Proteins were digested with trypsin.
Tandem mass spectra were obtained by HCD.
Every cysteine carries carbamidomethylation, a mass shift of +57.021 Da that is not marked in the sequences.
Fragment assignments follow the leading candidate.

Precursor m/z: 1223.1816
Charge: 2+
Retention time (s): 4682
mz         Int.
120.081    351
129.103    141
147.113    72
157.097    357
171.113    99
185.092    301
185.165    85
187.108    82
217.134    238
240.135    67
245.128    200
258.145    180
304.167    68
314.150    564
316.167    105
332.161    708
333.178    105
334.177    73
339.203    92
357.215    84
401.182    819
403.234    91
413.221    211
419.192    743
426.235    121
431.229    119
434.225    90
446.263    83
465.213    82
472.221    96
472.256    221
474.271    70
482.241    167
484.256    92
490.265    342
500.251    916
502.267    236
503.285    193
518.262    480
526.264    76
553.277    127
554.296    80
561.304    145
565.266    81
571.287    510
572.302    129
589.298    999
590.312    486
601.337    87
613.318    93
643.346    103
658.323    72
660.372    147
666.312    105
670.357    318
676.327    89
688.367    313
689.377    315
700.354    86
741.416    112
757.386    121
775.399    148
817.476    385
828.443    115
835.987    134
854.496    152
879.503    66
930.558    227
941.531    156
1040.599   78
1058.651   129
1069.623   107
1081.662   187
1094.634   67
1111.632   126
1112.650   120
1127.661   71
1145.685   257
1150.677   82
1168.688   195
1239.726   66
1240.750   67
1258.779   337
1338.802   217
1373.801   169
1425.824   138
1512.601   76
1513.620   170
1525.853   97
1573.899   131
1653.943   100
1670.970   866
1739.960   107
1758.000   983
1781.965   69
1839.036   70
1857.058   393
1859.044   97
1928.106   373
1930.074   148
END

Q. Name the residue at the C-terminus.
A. Lysine, written K.

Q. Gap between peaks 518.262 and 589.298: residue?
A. Here the gap is 71.036, a match for alanine (A) with its residue mass of 71.037.

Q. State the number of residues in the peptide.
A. 24 amino acid residues.

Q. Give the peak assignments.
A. 120.081 is imm F; 129.103 is y1-H2O; 147.113 is y1; 157.097 is a2; 171.113 is VA internal; 185.092 is b2; 187.108 is SV internal; 217.134 is PF-CO internal; 245.128 is PF internal; 258.145 is y2-H2O; 304.167 is a3; 314.150 is b3-H2O; 316.167 is FSV-H2O internal; 332.161 is b3; 333.178 is y3; 334.177 is FSV internal; 357.215 is SVAV internal; 401.182 is b4-H2O; 419.192 is b4; 431.229 is PFSV internal; 446.263 is y4; 490.265 is a5; 500.251 is b5-H2O; 502.267 is PFSVA internal; 503.285 is y5; 518.262 is b5; 561.304 is a6; 571.287 is b6-H2O; 572.302 is y6-H2O; 589.298 is b6; 590.312 is y6; 601.337 is PFSVAV internal; 613.318 is PSLDLS internal; 660.372 is a7; 670.357 is b7-H2O; 688.367 is b7; 689.377 is y7; 757.386 is b8-H2O; 775.399 is b8; 817.476 is y8; 835.987 is y16++; 879.503 is y17++; 930.558 is y9; 1058.651 is y10; 1145.685 is y11; 1240.750 is y12-H2O; 1258.779 is y12; 1373.801 is y13; 1573.899 is y15; 1653.943 is y16-NH3; 1670.970 is y16; 1739.960 is b17-NH3; 1758.000 is y17; 1839.036 is b18-NH3; 1857.058 is y18; 1928.106 is y19

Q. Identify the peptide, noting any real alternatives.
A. SPFSVAVSPSLDLSKIKVSGLGEK [high]

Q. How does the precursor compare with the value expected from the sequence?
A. The theoretical m/z is 1223.1836, which gives an error of -1.6 ppm.